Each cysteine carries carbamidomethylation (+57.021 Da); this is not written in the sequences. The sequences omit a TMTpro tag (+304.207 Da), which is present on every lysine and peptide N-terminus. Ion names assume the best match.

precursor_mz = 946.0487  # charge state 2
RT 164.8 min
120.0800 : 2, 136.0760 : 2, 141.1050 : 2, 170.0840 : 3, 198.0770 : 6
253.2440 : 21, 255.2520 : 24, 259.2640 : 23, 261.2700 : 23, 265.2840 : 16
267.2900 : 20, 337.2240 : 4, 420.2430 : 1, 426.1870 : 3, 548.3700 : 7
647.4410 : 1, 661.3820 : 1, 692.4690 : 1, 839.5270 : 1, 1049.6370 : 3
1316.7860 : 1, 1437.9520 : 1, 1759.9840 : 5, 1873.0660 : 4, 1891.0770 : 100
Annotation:
- 692.4690: y3 +QKL
- 839.5270: y4 +F
- 420.2430: b1 +D
- 661.3820: b3 +QI
- 1759.9840: b9
- 1049.6370: y6-H2O
- 1891.0770: prec
- 120.0800: imm. F
- 136.0760: imm. Y
Plausible peptides:
1) DQIYDIFQKL [probable, 85%]
2) something unlisted [unlikely, 15%]
Explained intensity: 42%
Bonds covered: 5 of 9
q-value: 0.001
Order taken from the database: Q2-I3, Y4-I6, Q8-K9

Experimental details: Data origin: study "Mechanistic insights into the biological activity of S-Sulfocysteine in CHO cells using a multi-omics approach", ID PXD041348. The biological material was derived from Cricetulus griseus. Sample conditions: run type: fraction series; strain: CHO-K1 GS; material: cells; extract: tryptic peptides, high pH reversed-phase fraction; fraction: fraction 3. Protein cleavage by trypsin. MS used: timsTOF Pro.